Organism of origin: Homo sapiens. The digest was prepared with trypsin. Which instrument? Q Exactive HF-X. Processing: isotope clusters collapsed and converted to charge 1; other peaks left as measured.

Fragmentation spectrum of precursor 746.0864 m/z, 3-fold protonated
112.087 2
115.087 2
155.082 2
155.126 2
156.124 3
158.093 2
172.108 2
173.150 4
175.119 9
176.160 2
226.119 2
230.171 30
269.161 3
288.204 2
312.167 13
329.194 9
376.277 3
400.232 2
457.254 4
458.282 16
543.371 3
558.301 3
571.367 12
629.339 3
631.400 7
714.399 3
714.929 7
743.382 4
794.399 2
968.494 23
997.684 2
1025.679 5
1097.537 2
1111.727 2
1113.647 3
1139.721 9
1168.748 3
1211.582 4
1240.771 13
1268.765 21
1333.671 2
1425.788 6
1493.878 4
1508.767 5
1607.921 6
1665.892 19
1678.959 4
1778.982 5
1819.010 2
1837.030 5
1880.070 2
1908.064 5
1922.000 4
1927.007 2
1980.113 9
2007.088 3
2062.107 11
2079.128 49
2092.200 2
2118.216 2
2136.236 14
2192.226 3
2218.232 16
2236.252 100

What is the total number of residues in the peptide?
The peptide has 16 residues.

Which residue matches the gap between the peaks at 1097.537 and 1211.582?
It works out to 114.045, which fits asparagine (N) (residue mass 114.043).

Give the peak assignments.
175.119  y1
329.194  y3
400.232  y4
457.254  y5
558.301  y6
629.339  y7
743.382  y8
968.494  y10
1097.537  y11
1211.582  y12
1665.892  y14
1778.982  y15
458.282  b1
571.367  b2
1025.679  b4
1139.721  b5
1268.765  b6
1493.878  b8
1607.921  b9
1678.959  b10
1837.030  b12
1908.064  b13
158.093  y1-NH3
312.167  y3-NH3
1819.010  b12-H2O
543.371  a2
997.684  a4
1111.727  a5
1240.771  a6
1880.070  a13
2236.252  prec
226.119  int(GAP)
112.087  imm. R-NH3
230.171  intact tag

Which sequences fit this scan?
1) [TMT6plex]-K[Succinyl]LPK[TMT6plex]NEPQNATGAPGR | highly likely, 90%

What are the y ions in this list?
y1, y3, y4, y5, y6, y7, y8, y10, y11, y12, y14 and y15.